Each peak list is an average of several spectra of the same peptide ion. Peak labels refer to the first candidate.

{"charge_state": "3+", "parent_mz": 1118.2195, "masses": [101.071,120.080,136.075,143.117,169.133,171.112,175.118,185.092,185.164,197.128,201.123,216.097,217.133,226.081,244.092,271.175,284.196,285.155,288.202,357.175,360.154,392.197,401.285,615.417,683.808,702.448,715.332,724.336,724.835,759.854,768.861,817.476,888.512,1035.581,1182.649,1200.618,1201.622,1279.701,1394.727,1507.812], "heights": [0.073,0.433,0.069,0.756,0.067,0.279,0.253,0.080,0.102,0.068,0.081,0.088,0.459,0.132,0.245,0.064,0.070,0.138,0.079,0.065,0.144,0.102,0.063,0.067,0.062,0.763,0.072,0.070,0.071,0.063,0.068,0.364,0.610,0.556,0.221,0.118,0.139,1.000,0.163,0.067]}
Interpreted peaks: 120.080 imm F; 143.117 a2; 171.112 b2; 175.118 y1; 216.097 internal NE-CO; 226.081 internal NE-H2O; 244.092 internal NE; 271.175 y2-NH3; 284.196 internal AVI; 285.155 b3; 288.202 y2; 357.175 internal INE; 360.154 internal DPF; 392.197 internal PFF; 401.285 y3; 615.417 y5; 702.448 y6; 817.476 y7; 888.512 y8; 1035.581 y9; 1182.649 y10; 1279.701 y11; 1394.727 y12; 1507.812 y13
Rank 1: GINESDMVLMPDAST[GG]AVIDPFFADSTLIIR
Match probability: 90%
Modifications: a diglycine remnant of ubiquitin on T15; Elemental formula: C147H234N36O49S2; Order not shown by the fragments: G1-I2, E4-V17, T26-L27

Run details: The origin of the sample is Escherichia coli. The experiment used HCD for fragmentation.